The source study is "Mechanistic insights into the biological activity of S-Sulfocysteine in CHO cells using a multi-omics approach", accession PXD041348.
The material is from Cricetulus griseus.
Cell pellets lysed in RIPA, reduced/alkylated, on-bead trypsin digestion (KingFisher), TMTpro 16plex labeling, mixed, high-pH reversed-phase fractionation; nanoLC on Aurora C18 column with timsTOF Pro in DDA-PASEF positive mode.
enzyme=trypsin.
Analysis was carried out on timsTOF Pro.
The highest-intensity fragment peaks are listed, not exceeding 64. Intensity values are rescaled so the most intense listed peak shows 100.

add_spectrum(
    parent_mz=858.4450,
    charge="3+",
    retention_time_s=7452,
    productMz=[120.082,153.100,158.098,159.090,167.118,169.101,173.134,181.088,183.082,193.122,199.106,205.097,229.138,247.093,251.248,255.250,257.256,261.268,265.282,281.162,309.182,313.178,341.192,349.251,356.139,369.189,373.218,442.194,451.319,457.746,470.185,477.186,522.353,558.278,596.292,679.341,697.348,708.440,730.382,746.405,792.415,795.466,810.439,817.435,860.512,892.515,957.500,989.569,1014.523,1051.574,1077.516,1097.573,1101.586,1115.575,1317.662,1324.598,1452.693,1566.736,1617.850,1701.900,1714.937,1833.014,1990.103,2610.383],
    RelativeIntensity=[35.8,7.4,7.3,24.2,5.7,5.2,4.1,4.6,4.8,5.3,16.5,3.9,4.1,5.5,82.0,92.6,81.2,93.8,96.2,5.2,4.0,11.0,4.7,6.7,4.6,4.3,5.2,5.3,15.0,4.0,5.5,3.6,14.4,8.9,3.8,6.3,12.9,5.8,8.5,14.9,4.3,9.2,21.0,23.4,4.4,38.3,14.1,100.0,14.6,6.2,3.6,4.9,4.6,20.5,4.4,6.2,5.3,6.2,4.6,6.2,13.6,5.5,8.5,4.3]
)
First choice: [TMTpro]-M[Oxidation]ASSIFGTPEENPPSWAK[TMTpro], probability 99%
Monoisotopic mass: 2572.3129 Da; Precursor error: +0.1 ppm; Intensity explained: 34%; Bond coverage: 11 of 17; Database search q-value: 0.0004; Neutral mass: 2572.313 Da
Identified fragments: imm(F) at 120.08 | imm(W) at 159.09 | y1+ at 451.32 | int. PEEN at 470.19 | y2+ at 522.35 | b4-H2O+ at 679.34 | b4+ at 697.35 | y3+ at 708.44 | b5-H2O+ at 792.42 | y4+ at 795.47 | b5+ at 810.44 | y5+ at 892.52 | b6+ at 957.50 | y6+ at 989.57 | b7+ at 1014.52 | b8-CH4SO+ at 1051.57 | b8-H2O+ at 1097.57 | b8+ at 1115.58 | b11-H2O+ at 1452.69 | b12-H2O+ at 1566.74